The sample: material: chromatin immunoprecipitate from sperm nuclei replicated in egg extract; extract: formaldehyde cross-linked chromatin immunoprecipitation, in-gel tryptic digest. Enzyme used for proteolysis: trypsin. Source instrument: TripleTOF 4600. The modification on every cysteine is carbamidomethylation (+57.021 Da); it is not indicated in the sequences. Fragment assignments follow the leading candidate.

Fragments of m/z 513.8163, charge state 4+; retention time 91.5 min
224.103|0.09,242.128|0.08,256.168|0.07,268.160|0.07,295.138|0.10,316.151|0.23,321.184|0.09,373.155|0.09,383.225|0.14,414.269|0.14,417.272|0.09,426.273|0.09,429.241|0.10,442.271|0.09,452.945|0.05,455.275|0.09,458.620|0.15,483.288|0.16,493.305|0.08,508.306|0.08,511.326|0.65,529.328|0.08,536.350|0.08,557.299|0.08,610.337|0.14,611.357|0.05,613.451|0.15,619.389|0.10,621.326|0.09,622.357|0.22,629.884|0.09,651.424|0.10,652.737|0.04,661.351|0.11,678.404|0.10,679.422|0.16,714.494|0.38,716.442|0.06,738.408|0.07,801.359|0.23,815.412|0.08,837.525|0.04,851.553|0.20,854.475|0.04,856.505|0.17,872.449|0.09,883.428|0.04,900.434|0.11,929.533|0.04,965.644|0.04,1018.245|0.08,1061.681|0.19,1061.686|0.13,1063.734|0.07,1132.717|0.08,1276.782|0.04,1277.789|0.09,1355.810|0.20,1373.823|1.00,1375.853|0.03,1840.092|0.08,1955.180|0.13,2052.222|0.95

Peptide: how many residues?
A total of 20 residues.

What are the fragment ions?
1373.823 -> y13+, 2052.222 -> precursor+, 714.494 -> y6+, 851.553 -> y7+, 1355.810 -> y13-H2O+, 1061.681 -> y9+, 483.288 -> b5+, 679.422 -> b7+, 458.620 -> y13+++, 613.451 -> y5+, 1955.180 -> y19+, 678.404 -> y13-H2O++, 651.424 -> a7+, 426.273 -> y7++, 417.272 -> y7-H2O++, 629.884 -> y12-H2O++, 1132.717 -> y10+, 268.160 -> b3+, 1276.782 -> y12+

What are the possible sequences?
PVASKPVPGSAPLHTVLLLR
Estimated confidence: firm
Not ruled out: none close

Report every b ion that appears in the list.
b3, b5 and b7.

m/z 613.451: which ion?
The m/z 613.451 peak is y5+, meaning the last 5 residues (VLLLR), charge 1+.

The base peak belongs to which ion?
m/z 1373.823 is identified as y13+, representing the last 13 residues (PGSAPLHTVLLLR), charge 1+.

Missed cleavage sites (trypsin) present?
None present.